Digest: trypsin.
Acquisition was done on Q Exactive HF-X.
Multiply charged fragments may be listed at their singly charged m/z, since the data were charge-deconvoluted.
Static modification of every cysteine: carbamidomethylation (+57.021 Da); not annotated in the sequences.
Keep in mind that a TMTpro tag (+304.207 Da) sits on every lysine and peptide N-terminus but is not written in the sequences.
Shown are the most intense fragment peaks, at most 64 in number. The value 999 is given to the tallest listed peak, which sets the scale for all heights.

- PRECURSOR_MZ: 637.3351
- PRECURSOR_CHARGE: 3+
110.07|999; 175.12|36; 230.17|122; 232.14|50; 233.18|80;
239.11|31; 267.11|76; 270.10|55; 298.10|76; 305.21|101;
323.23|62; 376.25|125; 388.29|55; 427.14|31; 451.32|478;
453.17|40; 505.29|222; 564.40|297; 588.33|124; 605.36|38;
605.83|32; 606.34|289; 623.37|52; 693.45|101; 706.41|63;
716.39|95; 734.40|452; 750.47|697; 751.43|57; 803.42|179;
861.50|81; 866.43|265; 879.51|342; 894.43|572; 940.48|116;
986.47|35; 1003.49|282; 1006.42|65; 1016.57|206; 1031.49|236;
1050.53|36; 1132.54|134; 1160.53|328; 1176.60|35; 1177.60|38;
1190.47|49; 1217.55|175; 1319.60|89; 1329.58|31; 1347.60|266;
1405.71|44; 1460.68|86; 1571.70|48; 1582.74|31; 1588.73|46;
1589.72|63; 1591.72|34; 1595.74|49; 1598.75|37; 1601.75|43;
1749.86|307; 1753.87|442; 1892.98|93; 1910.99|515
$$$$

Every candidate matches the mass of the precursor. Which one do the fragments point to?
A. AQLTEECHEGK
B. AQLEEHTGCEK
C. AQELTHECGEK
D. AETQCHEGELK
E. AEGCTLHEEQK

D (AETQCHEGELK).

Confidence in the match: almost certain, 99%
Annotated peaks: 110.07 = Imm-H | 750.47 = y(4) | 894.43 = b(5) | 451.32 = y(1) | 734.40 = b(4) | 879.51 = y(5) | 1160.53 = b(7) | 564.40 = y(2) | 606.34 = b(3) | 1003.49 = a(6) | 866.43 = a(5) | 1031.49 = b(6) | 505.29 = b(2) | 1016.57 = y(6) | 1217.55 = b(8) | 1132.54 = a(7) | 376.25 = b(1) | 588.33 = b(3)-18 | 305.21 = whole tag | 693.45 = y(3) | 716.39 = b(4)-18 | 861.50 = y(5)-18 | 267.11 = internal-HE | 298.10 = internal-CH | 706.41 = a(4) | 270.10 = internal-CH-28 | 1405.71 = y(9) | 453.17 = internal-HEGE | 1177.60 = y(7) iso1 | 1176.60 = y(7) | 1329.58 = b(9)-17 | 239.11 = internal-HE-28 | 427.14 = internal-CHE